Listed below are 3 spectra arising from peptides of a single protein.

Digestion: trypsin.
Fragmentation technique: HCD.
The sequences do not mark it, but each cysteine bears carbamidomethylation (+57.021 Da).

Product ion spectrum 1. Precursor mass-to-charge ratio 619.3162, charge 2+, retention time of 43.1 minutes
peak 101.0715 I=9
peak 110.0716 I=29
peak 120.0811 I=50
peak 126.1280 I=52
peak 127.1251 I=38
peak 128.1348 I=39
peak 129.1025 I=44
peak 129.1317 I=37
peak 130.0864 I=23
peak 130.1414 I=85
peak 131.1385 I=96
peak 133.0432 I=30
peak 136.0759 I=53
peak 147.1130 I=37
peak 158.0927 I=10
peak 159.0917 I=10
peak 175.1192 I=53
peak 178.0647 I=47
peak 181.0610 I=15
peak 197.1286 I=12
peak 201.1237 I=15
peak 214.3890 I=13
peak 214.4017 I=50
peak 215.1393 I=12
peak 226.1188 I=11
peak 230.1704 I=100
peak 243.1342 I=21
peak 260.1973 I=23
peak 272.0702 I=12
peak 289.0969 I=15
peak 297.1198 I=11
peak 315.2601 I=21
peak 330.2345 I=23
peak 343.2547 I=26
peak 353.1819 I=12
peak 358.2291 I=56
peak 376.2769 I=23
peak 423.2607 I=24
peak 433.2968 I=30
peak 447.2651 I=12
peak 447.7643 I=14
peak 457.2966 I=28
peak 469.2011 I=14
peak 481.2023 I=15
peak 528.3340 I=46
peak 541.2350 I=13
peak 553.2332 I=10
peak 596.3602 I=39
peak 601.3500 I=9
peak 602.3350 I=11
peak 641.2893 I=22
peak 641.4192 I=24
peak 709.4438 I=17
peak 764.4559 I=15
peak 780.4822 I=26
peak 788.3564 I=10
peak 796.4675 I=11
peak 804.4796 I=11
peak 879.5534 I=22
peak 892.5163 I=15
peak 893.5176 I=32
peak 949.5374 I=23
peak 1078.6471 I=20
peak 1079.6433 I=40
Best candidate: CQGQLEVYLK
Estimated probability: 99%
Close rivals: nothing close
Peak assignments:
m/z 147.1130: y1
m/z 260.1973: y2
m/z 423.2607: y3
m/z 764.4559: y6
m/z 892.5163: y7
m/z 949.5374: y8
m/z 289.0969: b2
m/z 129.1025: y1-H2O
m/z 130.0864: y1-NH3
m/z 272.0702: b2-NH3
m/z 133.0432: a1
m/z 101.0715: immonium Q
m/z 136.0759: immonium Y

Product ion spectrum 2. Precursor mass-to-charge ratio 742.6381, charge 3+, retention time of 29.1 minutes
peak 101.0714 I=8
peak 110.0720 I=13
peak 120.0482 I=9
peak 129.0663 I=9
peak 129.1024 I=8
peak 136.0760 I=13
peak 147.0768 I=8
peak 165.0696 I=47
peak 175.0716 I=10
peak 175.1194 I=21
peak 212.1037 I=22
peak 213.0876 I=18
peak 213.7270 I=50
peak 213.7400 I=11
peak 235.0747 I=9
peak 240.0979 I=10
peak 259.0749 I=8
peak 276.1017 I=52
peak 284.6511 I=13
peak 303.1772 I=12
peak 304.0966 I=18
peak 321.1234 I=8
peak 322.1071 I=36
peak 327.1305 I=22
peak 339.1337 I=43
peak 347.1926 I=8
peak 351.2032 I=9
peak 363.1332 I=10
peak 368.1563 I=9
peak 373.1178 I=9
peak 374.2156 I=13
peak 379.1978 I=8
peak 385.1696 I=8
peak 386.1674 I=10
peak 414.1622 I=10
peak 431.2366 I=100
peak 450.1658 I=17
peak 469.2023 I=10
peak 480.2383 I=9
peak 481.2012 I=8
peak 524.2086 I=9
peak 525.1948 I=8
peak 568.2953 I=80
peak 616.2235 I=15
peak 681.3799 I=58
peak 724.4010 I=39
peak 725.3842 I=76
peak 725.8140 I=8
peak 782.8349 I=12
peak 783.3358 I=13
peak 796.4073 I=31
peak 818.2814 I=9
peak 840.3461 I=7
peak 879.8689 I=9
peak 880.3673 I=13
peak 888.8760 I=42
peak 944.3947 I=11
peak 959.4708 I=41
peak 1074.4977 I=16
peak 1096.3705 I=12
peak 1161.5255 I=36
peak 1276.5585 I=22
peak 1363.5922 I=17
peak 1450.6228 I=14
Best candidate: SSM(ox)QPDNSSDSDYDLHGAQR
Estimated probability: 99%
Close rivals: nothing close
Peak assignments:
m/z 175.1194: y1
m/z 303.1772: y2
m/z 374.2156: y3
m/z 431.2366: y4
m/z 568.2953: y5
m/z 284.6511: y5++
m/z 681.3799: y6
m/z 796.4073: y7
m/z 959.4708: y8
m/z 480.2383: y8++
m/z 1074.4977: y9
m/z 1161.5255: y10
m/z 1276.5585: y11
m/z 1363.5922: y12
m/z 1450.6228: y13
m/z 725.8140: y13++
m/z 782.8349: y14++
m/z 840.3461: y15++
m/z 888.8760: y16++
m/z 175.0716: b2
m/z 322.1071: b3
m/z 450.1658: b4
m/z 879.8689: y16-H2O++
m/z 880.3673: y16-NH3++
m/z 944.3947: y17-NH3++
m/z 304.0966: b3-H2O
m/z 386.1674: b4-CH4SO
m/z 147.0768: a2
m/z 129.0663: internal GA
m/z 213.0876: internal PD
m/z 235.0747: internal SM(ox)
m/z 276.1017: internal M(ox)Q
m/z 327.1305: internal PDN
m/z 363.1332: internal SM(ox)Q
m/z 414.1622: internal PDNS
m/z 616.2235: internal PDNSSD
m/z 101.0714: immonium Q
m/z 110.0720: immonium H
m/z 136.0760: immonium Y
m/z 783.3358: y14++ M+1

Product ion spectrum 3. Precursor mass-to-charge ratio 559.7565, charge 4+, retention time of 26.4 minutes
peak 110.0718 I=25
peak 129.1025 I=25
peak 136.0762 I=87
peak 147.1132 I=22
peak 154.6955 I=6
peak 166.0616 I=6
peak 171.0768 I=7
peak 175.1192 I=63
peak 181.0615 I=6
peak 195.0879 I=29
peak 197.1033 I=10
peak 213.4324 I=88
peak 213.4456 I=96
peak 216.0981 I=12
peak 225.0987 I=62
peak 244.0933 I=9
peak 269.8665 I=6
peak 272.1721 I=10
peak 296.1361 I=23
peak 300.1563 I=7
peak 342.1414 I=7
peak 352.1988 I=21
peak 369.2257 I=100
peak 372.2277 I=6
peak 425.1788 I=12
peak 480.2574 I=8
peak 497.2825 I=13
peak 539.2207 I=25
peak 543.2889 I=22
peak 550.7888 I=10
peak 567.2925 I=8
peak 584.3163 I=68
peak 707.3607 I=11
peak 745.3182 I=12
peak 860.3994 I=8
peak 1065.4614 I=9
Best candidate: SHAENPTASHVDNEYSQPPR
Estimated probability: 99%
Close rivals: nothing close
Peak assignments:
m/z 175.1192: y1
m/z 272.1721: y2
m/z 369.2257: y3
m/z 497.2825: y4
m/z 584.3163: y5
m/z 225.0987: b2
m/z 296.1361: b3
m/z 425.1788: b4
m/z 539.2207: b5
m/z 745.3182: b14++
m/z 352.1988: y3-NH3
m/z 480.2574: y4-NH3
m/z 567.2925: y5-NH3
m/z 197.1033: a2
m/z 216.0981: internal SQ
m/z 244.0933: internal EN
m/z 110.0718: immonium H
m/z 136.0762: immonium Y

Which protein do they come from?
T-cell surface glycoprotein CD5 (CD5, P06127, Homo sapiens).

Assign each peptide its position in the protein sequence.
CQGQLEVYLK (44-53), SHAENPTASHVDNEYSQPPR (439-458), SSMQPDNSSDSDYDLHGAQR (475-494).

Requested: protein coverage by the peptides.
Covered residues: 50/495 (10%).